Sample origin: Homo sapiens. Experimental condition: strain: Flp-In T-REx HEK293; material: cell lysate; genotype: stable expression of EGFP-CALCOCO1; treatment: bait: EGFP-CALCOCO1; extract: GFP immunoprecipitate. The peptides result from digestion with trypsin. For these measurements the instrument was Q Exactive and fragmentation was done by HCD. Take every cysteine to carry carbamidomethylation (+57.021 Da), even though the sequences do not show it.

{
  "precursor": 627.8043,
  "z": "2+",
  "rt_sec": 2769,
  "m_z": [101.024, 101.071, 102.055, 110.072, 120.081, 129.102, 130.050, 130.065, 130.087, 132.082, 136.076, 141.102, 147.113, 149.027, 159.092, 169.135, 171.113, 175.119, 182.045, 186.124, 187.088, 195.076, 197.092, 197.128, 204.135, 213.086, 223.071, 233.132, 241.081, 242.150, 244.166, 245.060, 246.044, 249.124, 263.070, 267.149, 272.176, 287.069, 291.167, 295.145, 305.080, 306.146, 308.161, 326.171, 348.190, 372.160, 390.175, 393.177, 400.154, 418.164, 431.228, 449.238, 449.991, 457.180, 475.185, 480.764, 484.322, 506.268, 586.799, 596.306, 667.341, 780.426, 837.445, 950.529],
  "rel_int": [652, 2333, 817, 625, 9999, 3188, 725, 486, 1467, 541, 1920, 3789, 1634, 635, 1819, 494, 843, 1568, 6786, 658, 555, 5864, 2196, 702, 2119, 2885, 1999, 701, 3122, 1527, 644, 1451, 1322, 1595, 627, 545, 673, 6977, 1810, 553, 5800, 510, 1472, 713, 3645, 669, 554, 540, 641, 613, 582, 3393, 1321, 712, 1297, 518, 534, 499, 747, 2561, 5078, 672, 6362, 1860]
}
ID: [+42.0106]-DM[+15.9949]IGIAFTGSGK
Conf.: moderate
Observed mass: 1253.594 Da
Matched peaks: 120.081 imm(F); 129.102 y1-H2O; 130.050 a1; 130.087 y1-NH3; 147.113 y1; 171.113 internal-IG; 186.124 y2-H2O; 204.135 y2; 241.081 b2-CH4SO; 242.150 internal-GIA; 249.124 internal-FT; 287.069 b2-H2O; 291.167 y3; 305.080 b2; 306.146 internal-FTG; 348.190 y4; 393.177 internal-FTGS; 400.154 b3-H2O; 418.164 b3; 431.228 y5-H2O; 449.238 y5; 457.180 b4-H2O; 475.185 b4; 596.306 y6; 667.341 y7; 780.426 y8; 837.445 y9; 950.529 y10